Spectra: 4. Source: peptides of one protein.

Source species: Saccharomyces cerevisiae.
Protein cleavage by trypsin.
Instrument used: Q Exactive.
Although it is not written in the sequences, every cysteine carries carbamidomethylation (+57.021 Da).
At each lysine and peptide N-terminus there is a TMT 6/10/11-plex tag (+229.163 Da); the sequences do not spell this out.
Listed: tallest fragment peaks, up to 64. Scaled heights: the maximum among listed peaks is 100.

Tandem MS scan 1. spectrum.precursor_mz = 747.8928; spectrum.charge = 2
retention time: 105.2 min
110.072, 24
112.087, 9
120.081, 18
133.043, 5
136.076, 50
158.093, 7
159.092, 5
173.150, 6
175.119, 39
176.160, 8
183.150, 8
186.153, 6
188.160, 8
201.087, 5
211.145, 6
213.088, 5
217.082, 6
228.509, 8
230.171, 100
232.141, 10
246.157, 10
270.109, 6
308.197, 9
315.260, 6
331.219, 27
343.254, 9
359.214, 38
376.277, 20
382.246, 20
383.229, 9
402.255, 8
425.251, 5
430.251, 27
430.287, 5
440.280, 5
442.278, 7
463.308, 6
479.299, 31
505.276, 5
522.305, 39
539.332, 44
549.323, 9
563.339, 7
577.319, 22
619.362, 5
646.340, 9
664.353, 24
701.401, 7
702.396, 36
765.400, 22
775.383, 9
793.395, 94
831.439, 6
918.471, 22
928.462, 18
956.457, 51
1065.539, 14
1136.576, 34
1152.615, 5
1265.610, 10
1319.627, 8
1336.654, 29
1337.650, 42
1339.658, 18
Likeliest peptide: EAFSEYPPLGR 0.99
Labelled peaks:
110.072, 24 "unknown"
112.087, 9 "R-NH3 immonium"
120.081, 18 "F immonium"
133.043, 5 "unknown"
136.076, 50 "Y immonium"
158.093, 7 "y1-NH3"
159.092, 5 "unknown"
173.150, 6 "unknown"
175.119, 39 "y1"
176.160, 8 "unknown"
183.150, 8 "int(PL-CO)"
186.153, 6 "unknown"
188.160, 8 "unknown"
201.087, 5 "unknown"
211.145, 6 "int(PL)"
213.088, 5 "unknown"
217.082, 6 "int(SE)"
228.509, 8 "unknown"
230.171, 100 "whole tag"
232.141, 10 "y2"
246.157, 10 "unknown"
270.109, 6 "unknown"
308.197, 9 "int(PPL)"
315.260, 6 "unknown"
331.219, 27 "a1"
343.254, 9 "unknown"
359.214, 38 "b1"
376.277, 20 "unknown"
382.246, 20 "unknown"
383.229, 9 "unknown"
402.255, 8 "a2"
425.251, 5 "y4-NH3"
430.251, 27 "b2"
430.287, 5 "unknown"
440.280, 5 "unknown"
442.278, 7 "y4"
463.308, 6 "unknown"
479.299, 31 "unknown"
505.276, 5 "unknown"
522.305, 39 "y5-NH3"
539.332, 44 "y5"
549.323, 9 "a3"
563.339, 7 "unknown"
577.319, 22 "b3"
619.362, 5 "unknown"
646.340, 9 "b4-H2O"
664.353, 24 "b4"
701.401, 7 "unknown"
702.396, 36 "y6"
765.400, 22 "a5"
775.383, 9 "b5-H2O"
793.395, 94 "b5"
831.439, 6 "y7"
918.471, 22 "y8"
928.462, 18 "a6"
956.457, 51 "b6"
1065.539, 14 "y9"
1136.576, 34 "y10"
1152.615, 5 "unknown"
1265.610, 10 "unknown"
1319.627, 8 "unknown"
1336.654, 29 "unknown"
1337.650, 42 "unknown"
1339.658, 18 "unknown"

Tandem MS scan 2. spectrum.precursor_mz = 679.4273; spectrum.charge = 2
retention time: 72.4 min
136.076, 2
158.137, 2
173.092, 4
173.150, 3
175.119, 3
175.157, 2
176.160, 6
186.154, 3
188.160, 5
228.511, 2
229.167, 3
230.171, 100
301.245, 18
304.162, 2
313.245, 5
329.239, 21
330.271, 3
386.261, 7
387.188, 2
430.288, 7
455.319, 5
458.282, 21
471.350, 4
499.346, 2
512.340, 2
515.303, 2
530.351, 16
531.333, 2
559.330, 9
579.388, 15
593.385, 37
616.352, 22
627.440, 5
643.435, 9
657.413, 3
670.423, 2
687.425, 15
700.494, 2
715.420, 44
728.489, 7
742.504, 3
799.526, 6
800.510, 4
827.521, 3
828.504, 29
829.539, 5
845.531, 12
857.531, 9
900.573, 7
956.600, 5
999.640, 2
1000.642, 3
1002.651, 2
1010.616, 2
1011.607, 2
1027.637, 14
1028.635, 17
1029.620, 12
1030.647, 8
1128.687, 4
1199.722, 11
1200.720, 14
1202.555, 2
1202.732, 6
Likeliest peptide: VETGVIKPG 0.99
Labelled peaks:
136.076, 2 "unknown"
158.137, 2 "unknown"
173.092, 4 "y2"
173.150, 3 "unknown"
175.119, 3 "unknown"
175.157, 2 "unknown"
176.160, 6 "unknown"
186.154, 3 "unknown"
188.160, 5 "unknown"
228.511, 2 "unknown"
229.167, 3 "unknown"
230.171, 100 "whole tag"
301.245, 18 "a1"
304.162, 2 "unknown"
313.245, 5 "unknown"
329.239, 21 "b1"
330.271, 3 "unknown"
386.261, 7 "unknown"
387.188, 2 "int(ETGV)"
430.288, 7 "a2"
455.319, 5 "int(KP)"
458.282, 21 "b2"
471.350, 4 "int(IK)"
499.346, 2 "unknown"
512.340, 2 "y3-H2O"
515.303, 2 "unknown"
530.351, 16 "y3"
531.333, 2 "a3"
559.330, 9 "b3"
579.388, 15 "unknown"
593.385, 37 "b7 2+"
616.352, 22 "b4"
627.440, 5 "int(GVIK)"
643.435, 9 "y4"
657.413, 3 "unknown"
670.423, 2 "precursor-H2O 2+"
687.425, 15 "a5"
700.494, 2 "unknown"
715.420, 44 "b5"
728.489, 7 "unknown"
742.504, 3 "y5"
799.526, 6 "y6"
800.510, 4 "a6"
827.521, 3 "unknown"
828.504, 29 "b6"
829.539, 5 "unknown"
845.531, 12 "unknown"
857.531, 9 "unknown"
900.573, 7 "y7"
956.600, 5 "unknown"
999.640, 2 "unknown"
1000.642, 3 "unknown"
1002.651, 2 "unknown"
1010.616, 2 "unknown"
1011.607, 2 "y8-H2O"
1027.637, 14 "unknown"
1028.635, 17 "unknown"
1029.620, 12 "y8"
1030.647, 8 "unknown"
1128.687, 4 "unknown"
1199.722, 11 "unknown"
1200.720, 14 "unknown"
1202.555, 2 "unknown"
1202.732, 6 "unknown"

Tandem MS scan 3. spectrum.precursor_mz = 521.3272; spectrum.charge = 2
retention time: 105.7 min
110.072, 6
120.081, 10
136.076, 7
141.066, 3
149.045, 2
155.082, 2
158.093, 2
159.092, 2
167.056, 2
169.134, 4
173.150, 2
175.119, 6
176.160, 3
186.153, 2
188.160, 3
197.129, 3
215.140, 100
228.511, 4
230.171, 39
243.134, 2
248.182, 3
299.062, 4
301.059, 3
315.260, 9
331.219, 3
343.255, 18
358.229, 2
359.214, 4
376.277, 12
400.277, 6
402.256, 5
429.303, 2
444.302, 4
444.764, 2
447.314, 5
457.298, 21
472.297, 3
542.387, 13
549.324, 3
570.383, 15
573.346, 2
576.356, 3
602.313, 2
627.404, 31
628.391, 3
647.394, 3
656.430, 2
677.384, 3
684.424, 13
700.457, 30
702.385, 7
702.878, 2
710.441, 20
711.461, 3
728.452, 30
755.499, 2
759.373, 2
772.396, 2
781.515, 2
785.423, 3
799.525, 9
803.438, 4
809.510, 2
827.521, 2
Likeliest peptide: IGGIGTVPV 0.99
Labelled peaks:
110.072, 6 "unknown"
120.081, 10 "unknown"
136.076, 7 "unknown"
141.066, 3 "unknown"
149.045, 2 "unknown"
155.082, 2 "unknown"
158.093, 2 "unknown"
159.092, 2 "unknown"
167.056, 2 "unknown"
169.134, 4 "unknown"
173.150, 2 "unknown"
175.119, 6 "unknown"
176.160, 3 "unknown"
186.153, 2 "unknown"
188.160, 3 "unknown"
197.129, 3 "y2-H2O"
215.140, 100 "y2"
228.511, 4 "unknown"
230.171, 39 "whole tag"
243.134, 2 "unknown"
248.182, 3 "unknown"
299.062, 4 "unknown"
301.059, 3 "unknown"
315.260, 9 "a1"
331.219, 3 "unknown"
343.255, 18 "b1"
358.229, 2 "unknown"
359.214, 4 "unknown"
376.277, 12 "unknown"
400.277, 6 "b2"
402.256, 5 "unknown"
429.303, 2 "a3"
444.302, 4 "unknown"
444.764, 2 "unknown"
447.314, 5 "unknown"
457.298, 21 "b3"
472.297, 3 "unknown"
542.387, 13 "a4"
549.324, 3 "unknown"
570.383, 15 "b4"
573.346, 2 "unknown"
576.356, 3 "unknown"
602.313, 2 "unknown"
627.404, 31 "b5"
628.391, 3 "unknown"
647.394, 3 "unknown"
656.430, 2 "unknown"
677.384, 3 "unknown"
684.424, 13 "unknown"
700.457, 30 "a6"
702.385, 7 "unknown"
702.878, 2 "unknown"
710.441, 20 "b6-H2O"
711.461, 3 "unknown"
728.452, 30 "b6"
755.499, 2 "unknown"
759.373, 2 "unknown"
772.396, 2 "unknown"
781.515, 2 "unknown"
785.423, 3 "unknown"
799.525, 9 "a7"
803.438, 4 "unknown"
809.510, 2 "b7-H2O"
827.521, 2 "b7"

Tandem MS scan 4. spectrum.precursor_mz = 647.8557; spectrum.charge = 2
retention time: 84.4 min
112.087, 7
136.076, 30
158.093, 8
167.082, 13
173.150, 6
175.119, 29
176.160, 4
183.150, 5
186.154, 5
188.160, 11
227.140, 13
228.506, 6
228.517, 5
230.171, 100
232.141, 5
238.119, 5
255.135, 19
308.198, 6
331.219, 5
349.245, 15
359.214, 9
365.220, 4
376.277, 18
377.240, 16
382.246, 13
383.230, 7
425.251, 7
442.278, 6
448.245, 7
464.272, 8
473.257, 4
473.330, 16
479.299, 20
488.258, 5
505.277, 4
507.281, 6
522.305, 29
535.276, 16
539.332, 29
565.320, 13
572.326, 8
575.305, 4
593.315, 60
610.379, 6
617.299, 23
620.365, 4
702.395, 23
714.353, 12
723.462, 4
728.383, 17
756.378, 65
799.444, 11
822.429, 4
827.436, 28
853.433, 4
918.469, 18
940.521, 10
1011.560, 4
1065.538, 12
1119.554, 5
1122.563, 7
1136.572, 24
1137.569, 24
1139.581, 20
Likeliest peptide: FSEYPPLGR 0.99
Labelled peaks:
112.087, 7 "R-NH3 immonium"
136.076, 30 "Y immonium"
158.093, 8 "y1-NH3"
167.082, 13 "unknown"
173.150, 6 "unknown"
175.119, 29 "y1"
176.160, 4 "unknown"
183.150, 5 "unknown"
186.154, 5 "unknown"
188.160, 11 "unknown"
227.140, 13 "unknown"
228.506, 6 "unknown"
228.517, 5 "unknown"
230.171, 100 "whole tag"
232.141, 5 "y2"
238.119, 5 "unknown"
255.135, 19 "unknown"
308.198, 6 "int(PPL)"
331.219, 5 "unknown"
349.245, 15 "a1"
359.214, 9 "unknown"
365.220, 4 "int(PPLG)"
376.277, 18 "unknown"
377.240, 16 "b1"
382.246, 13 "unknown"
383.230, 7 "unknown"
425.251, 7 "y4-NH3"
442.278, 6 "y4"
448.245, 7 "unknown"
464.272, 8 "b2"
473.257, 4 "unknown"
473.330, 16 "unknown"
479.299, 20 "unknown"
488.258, 5 "unknown"
505.277, 4 "unknown"
507.281, 6 "unknown"
522.305, 29 "y5-NH3"
535.276, 16 "unknown"
539.332, 29 "y5"
565.320, 13 "a3"
572.326, 8 "unknown"
575.305, 4 "b3-H2O"
593.315, 60 "b3"
610.379, 6 "unknown"
617.299, 23 "unknown"
620.365, 4 "unknown"
702.395, 23 "y6"
714.353, 12 "unknown"
723.462, 4 "unknown"
728.383, 17 "a4"
756.378, 65 "b4"
799.444, 11 "unknown"
822.429, 4 "unknown"
827.436, 28 "unknown"
853.433, 4 "b5"
918.469, 18 "y8"
940.521, 10 "unknown"
1011.560, 4 "unknown"
1065.538, 12 "unknown"
1119.554, 5 "unknown"
1122.563, 7 "unknown"
1136.572, 24 "unknown"
1137.569, 24 "unknown"
1139.581, 20 "unknown"

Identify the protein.
Elongation factor 1-alpha (TEF1, P02994).

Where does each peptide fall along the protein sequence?
IGGIGTVPV (254-262), VETGVIKPG (265-273), EAFSEYPPLGR (411-421), FSEYPPLGR (413-421).

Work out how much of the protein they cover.
6%, that is 29 of 458 residues.